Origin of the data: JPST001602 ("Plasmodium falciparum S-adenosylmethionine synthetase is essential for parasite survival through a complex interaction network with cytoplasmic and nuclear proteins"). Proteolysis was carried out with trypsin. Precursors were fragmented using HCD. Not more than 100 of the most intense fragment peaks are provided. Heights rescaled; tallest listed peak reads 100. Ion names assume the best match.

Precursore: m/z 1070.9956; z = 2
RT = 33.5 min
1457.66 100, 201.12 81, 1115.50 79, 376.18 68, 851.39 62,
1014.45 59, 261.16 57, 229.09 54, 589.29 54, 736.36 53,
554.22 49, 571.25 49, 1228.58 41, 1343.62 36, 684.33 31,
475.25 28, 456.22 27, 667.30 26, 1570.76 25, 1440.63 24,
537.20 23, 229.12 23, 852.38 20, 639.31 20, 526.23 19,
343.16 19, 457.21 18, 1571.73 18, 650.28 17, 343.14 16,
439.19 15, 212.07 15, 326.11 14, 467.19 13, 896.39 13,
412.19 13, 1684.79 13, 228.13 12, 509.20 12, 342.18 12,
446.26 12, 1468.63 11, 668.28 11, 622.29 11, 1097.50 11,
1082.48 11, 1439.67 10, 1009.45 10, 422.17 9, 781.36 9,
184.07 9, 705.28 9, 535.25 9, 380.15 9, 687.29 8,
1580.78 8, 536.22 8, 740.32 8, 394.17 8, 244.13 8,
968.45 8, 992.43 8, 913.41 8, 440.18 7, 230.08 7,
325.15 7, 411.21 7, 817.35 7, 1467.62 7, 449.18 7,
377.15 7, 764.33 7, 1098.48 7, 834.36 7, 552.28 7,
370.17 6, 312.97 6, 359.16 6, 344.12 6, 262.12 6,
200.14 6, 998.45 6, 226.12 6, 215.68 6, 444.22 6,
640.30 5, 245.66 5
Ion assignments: y12 = 1457.66 | a2 = 201.12 | y9 = 1115.50 | y3 = 376.18 | y7 = 851.39 | y8 = 1014.45 | y2 = 261.16 | internal-NN = 229.09 | y5 = 589.29 | y6 = 736.36 | b5-NH3 = 554.22 | b5 = 571.25 | y10 = 1228.58 | y11 = 1343.62 | b6 = 684.33 | y4 = 475.25 | internal-INNN = 456.22 | b6-NH3 = 667.30 | y13 = 1570.76 | y12-NH3 = 1440.63 | b2 = 229.12 | b3 = 343.16 | b4 = 457.21 | internal-NNN = 343.14 | b4-H2O = 439.19 | b8-NH3 = 896.39 | y14 = 1684.79 | internal-IN = 228.13 | internal-INN = 342.18 | y9-H2O = 1097.50 | y12-H2O = 1439.67 | b9-NH3 = 1009.45 | b7-NH3 = 781.36 | internal-TYD = 380.15 | y2-NH3 = 244.13 | b8 = 913.41 | b4-NH3 = 440.18 | internal-ND = 230.08 | b3-H2O = 325.15 | internal-DFN = 377.15 | y9-NH3 = 1098.48 | y7-NH3 = 834.36 | y3-NH3 = 359.16 | internal-FN = 262.12 | internal-IN-CO = 200.14
Likeliest peptide: DINNNINDLTYDFNVDNK
Confidence in the match: 99%
Other candidates: none
PTMs: none
Theoretical neutral mass: 2139.9709 Da
Precursor error: +2.7 ppm
Bond coverage: 15 of 17
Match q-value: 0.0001
Neutral mass: 2139.977 Da
Residues whose order the peaks leave open: D1-I2, N17-K18